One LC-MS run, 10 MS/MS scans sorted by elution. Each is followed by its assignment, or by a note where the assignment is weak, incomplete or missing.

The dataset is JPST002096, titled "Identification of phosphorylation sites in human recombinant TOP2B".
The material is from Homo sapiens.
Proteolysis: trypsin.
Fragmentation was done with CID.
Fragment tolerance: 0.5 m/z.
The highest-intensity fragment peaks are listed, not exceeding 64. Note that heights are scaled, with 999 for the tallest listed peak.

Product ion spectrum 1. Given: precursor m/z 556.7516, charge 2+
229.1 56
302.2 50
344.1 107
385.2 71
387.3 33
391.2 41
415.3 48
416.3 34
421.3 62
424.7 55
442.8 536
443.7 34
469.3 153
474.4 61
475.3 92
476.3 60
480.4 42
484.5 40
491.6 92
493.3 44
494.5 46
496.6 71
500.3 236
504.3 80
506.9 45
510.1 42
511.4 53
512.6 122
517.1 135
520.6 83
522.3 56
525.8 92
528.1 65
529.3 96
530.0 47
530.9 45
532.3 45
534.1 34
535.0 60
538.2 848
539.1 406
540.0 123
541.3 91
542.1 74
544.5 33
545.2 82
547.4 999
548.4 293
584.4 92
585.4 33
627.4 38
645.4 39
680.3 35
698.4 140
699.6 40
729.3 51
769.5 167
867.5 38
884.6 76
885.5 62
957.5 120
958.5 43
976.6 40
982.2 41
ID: LDDANDAGGKH
Probability correct: 99%
Matched intensity: 44% | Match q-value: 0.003 | Specificity: one end was not made by the enzyme | Stretches of unproven order: A7-K10
Annotation: {"parent-H2O++": 547.4, "y9++": 442.8, "y10++": 500.3, "y8": 769.5, "y5": 469.3, "y7": 698.4, "b10": 957.5, "b3": 344.1, "b5": 529.3, "y6": 584.4, "y9": 884.6, "y8++": 385.2, "b2": 229.1, "b5-H2O": 511.4, "b4": 415.3, "b10 isotope": 958.5, "b6-NH3": 627.4, "y7-H2O": 680.3, "a4": 387.3, "y6 isotope": 585.4}

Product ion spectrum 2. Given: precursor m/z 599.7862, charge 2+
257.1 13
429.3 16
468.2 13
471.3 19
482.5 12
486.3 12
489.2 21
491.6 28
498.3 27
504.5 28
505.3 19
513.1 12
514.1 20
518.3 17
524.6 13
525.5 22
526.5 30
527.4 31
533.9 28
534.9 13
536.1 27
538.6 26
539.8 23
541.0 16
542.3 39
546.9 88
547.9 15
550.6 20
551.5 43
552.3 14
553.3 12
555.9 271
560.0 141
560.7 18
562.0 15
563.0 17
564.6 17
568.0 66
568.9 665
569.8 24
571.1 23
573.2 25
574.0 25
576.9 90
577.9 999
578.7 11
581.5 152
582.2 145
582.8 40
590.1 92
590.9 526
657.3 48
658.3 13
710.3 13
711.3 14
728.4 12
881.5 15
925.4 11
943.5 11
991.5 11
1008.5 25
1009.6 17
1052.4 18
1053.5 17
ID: KKGDLDTAAVK with an iron(III) ion in place of three protons (+52.911 Da) (unlocalised)
Probability correct: 45%
Annotation: {"parent-H2O++": 590.9, "y6": 657.3, "b5": 542.3, "y5": 489.2, "y6 isotope": 658.3}

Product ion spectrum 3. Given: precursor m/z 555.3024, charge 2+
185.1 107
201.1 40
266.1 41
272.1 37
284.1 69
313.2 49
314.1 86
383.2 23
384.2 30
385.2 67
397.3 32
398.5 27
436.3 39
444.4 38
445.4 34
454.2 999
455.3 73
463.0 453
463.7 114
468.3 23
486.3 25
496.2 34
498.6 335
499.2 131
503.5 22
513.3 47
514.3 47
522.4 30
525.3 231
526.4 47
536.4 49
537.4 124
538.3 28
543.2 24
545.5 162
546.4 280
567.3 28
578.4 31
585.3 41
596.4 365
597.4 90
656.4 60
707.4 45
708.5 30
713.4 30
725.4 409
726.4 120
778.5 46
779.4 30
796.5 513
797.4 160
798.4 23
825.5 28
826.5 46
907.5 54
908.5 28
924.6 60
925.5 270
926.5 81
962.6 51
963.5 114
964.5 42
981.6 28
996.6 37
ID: LAQ(deam)AEAAGLHK
Probability correct: 99%
Matched intensity: 80% | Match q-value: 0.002 | Stretches of unproven order: none
Annotation: {"y4": 454.2, "y8": 796.5, "y9++": 463.0, "y7": 725.4, "y6": 596.4, "y10++": 498.6, "parent-H2O++": 546.4, "y9": 925.5, "y5": 525.3, "y8 isotope": 797.4, "y7 isotope": 726.4, "b10": 963.5, "b2": 185.1, "y6 isotope": 597.4, "b3": 314.1, "y9 isotope": 926.5, "y4 isotope": 455.3, "y2": 284.1, "b4": 385.2, "b7": 656.4, "y9-H2O": 907.5, "b5": 514.3, "y5 isotope": 526.4, "y8-H2O": 778.5, "b9": 826.5, "y7-H2O": 707.4, "b10 isotope": 964.5, "b6": 585.3, "y2-H2O": 266.1, "y4-H2O": 436.3, "y10": 996.6, "b5-H2O": 496.2, "y3": 397.3, "b8": 713.4, "b6-H2O": 567.3, "a5": 486.3}

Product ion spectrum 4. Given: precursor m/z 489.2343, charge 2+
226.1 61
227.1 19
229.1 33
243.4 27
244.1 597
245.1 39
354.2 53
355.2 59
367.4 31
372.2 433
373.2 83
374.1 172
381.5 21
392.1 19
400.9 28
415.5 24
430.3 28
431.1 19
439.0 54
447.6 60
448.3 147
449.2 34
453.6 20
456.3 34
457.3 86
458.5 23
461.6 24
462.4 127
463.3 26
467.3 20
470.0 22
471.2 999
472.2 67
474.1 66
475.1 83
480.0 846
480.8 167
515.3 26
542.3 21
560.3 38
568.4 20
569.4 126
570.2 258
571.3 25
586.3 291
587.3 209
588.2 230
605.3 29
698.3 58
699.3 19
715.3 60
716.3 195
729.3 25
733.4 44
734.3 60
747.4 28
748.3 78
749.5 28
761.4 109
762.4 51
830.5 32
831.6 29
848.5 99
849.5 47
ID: EN(deam)M(ox)TLQPK
Probability correct: 98%
Matched intensity: 52% | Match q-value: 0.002 | Stretches of unproven order: T4-L5, P7-K8
Annotation: {"parent-H2O++": 480.0, "y2": 244.1, "y3": 372.2, "y5": 586.3, "b5-H2O": 588.2, "b6-H2O or y6-NH3": 716.3, "b3-H2O": 374.1, "y5-NH3": 569.4, "y7": 848.5, "y3 isotope": 373.2, "b4-H2O": 475.1, "y2-H2O": 226.1, "b6": 734.3, "y6-H2O": 715.3, "y3-NH3": 355.2, "y3-H2O": 354.2, "y7 isotope": 849.5, "y6": 733.4, "y4-H2O": 467.3, "b3": 392.1}

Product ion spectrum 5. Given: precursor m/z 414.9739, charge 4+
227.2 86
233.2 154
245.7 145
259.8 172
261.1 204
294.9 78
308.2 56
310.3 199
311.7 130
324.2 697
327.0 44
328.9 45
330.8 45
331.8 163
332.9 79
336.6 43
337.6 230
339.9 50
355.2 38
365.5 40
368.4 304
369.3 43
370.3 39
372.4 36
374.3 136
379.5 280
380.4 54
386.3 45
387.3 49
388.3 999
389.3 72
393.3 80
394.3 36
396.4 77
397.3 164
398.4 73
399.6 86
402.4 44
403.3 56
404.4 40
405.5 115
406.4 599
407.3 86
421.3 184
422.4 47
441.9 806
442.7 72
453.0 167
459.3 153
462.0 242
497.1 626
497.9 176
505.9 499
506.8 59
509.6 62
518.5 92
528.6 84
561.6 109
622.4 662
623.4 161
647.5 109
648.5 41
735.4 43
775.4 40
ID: LHGLPEQFLYGTAT(-h2o)K
Probability correct: 50%
Also possible: LHGLPEQFLYGT(-h2o)ATK 40%
Positional isomers that this scan does not fully resolve.
Annotation, taking the likeliest candidate: {"b7++": 388.3, "y8++": 441.9, "b6++": 324.2, "y6": 622.4, "y9++": 505.9, "y7++": 368.4, "b7-H2O++": 379.5, "b8++": 462.0, "b4": 421.3, "b5++": 259.8, "b8-H2O++": 453.0, "y6 isotope": 623.4, "b2-H2O": 233.2, "y5": 459.3, "y6++": 311.7, "b6": 647.5, "b9++ or b5": 518.5, "b4-H2O": 403.3, "b3": 308.2, "b4 isotope": 422.4, "y4": 402.4, "y7": 735.4, "b6 isotope": 648.5, "b7": 775.4}

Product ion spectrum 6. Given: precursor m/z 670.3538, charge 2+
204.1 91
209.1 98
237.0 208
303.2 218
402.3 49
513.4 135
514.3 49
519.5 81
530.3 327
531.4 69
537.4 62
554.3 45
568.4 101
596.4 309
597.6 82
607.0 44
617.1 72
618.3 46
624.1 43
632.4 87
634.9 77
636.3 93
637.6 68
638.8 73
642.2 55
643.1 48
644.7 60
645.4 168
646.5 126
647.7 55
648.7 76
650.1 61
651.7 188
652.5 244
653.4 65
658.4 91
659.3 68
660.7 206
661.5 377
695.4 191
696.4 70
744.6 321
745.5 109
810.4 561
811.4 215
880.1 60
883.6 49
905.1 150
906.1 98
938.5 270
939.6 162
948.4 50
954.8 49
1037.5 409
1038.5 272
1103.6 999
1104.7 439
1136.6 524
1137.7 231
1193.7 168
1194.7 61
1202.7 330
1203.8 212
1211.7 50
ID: HVD(-h2o)YVVDQVVGK
Probability correct: 85%
Matched intensity: 76% | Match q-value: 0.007 | Stretches of unproven order: D3-V5
Annotation: {"y10": 1103.6, "b7": 810.4, "b10": 1136.6, "y10 isotope": 1104.7, "b9": 1037.5, "parent-H2O++": 661.5, "y11": 1202.7, "y5": 530.3, "y7": 744.6, "b5": 596.4, "b9 isotope": 1038.5, "b8": 938.5, "b10 isotope": 1137.7, "y3": 303.2, "b7 isotope": 811.4, "y11 isotope": 1203.8, "b2": 237.0, "b6": 695.4, "y6": 645.4, "b11": 1193.7, "b8 isotope": 939.6, "y5-NH3": 513.4, "y7 isotope": 745.5, "a5": 568.4, "a2": 209.1, "y2": 204.1, "b5 isotope": 597.6, "b9++": 519.5, "b6 isotope": 696.4, "y5 isotope": 531.4, "b11 isotope": 1194.7, "y5-NH3 isotope": 514.3, "y4": 402.3}

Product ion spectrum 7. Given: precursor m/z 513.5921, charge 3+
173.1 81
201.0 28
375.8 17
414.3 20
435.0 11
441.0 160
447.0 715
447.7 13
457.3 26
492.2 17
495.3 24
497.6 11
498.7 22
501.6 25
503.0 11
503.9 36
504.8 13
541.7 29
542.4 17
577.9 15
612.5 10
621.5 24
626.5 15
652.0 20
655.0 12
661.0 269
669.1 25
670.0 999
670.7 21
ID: SIPSLVDGFKPGQR + a calcium ion in place of two protons (+37.947 Da) (site open)
Probability correct: 40%
Annotation: {"y12++": 670.0, "y12+++": 447.0, "y12-H2O++": 661.0, "y12-H2O+++": 441.0, "a2": 173.1, "b10++": 541.7, "b2": 201.0, "y4": 457.3, "y11++": 621.5}

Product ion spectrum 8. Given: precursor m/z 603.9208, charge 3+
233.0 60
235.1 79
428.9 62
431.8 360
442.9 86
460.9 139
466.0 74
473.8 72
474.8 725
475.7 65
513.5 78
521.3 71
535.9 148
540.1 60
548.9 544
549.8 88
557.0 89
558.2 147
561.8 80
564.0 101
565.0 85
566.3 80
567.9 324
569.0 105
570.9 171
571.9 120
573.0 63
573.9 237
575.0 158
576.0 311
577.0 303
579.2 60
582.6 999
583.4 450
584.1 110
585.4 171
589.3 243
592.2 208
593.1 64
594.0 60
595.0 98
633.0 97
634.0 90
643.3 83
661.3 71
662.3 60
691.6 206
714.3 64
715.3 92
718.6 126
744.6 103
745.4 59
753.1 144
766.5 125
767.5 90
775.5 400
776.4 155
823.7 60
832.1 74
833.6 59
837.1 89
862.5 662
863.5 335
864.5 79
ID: M(ox)LDGLDPHPMLPNYK + an iron(III) ion in place of three protons (+52.911 Da) (site open)
Probability correct: 90%
Annotation: {"b8++": 474.8, "y7": 862.5, "y9++": 548.9, "y13++": 775.5, "y7++": 431.8, "y7 isotope": 863.5, "y12++": 691.6, "y14++": 832.1, "y4": 521.3, "b6": 714.3, "b3": 428.9, "a2": 233.0}

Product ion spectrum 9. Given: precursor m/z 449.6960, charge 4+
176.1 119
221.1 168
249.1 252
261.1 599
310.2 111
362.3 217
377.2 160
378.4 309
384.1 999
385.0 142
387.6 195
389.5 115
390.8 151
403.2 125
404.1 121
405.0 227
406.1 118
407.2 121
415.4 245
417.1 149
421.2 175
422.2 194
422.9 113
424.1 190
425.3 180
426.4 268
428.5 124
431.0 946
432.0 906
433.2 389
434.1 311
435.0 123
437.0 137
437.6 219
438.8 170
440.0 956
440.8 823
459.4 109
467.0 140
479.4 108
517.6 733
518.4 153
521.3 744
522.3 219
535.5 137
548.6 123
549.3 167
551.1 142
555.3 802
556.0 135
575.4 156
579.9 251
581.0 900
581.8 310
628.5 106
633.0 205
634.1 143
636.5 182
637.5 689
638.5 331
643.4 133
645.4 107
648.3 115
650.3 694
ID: no confident match

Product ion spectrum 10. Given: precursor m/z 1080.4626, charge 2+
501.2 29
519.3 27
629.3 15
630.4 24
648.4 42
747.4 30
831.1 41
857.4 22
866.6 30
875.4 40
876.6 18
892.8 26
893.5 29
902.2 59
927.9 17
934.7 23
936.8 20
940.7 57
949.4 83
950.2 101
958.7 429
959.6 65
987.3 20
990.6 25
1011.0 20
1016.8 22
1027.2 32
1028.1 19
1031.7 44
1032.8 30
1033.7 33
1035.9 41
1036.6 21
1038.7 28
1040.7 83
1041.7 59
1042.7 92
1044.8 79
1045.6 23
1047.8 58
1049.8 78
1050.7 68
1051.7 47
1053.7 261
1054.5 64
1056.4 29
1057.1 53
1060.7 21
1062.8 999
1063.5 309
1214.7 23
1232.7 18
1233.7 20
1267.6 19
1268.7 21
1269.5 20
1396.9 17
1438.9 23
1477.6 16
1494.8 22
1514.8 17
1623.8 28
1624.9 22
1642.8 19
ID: EDLAAFVEELDKVESQER with an iron(III) ion in place of three protons (+52.911 Da); the site is not settled
Probability correct: 90%
Annotation: {"y16++": 958.7, "y16-H2O++": 949.4, "y5": 648.4, "y7": 875.4, "y6": 747.4, "y14++": 866.6, "y4-H2O": 501.2, "b14-H2O": 1623.8, "y4": 519.3, "y8": 990.6, "y10-H2O": 1214.7, "b13-H2O": 1494.8, "b14-H2O isotope": 1624.9, "y7 isotope": 876.6, "b6-H2O": 629.3}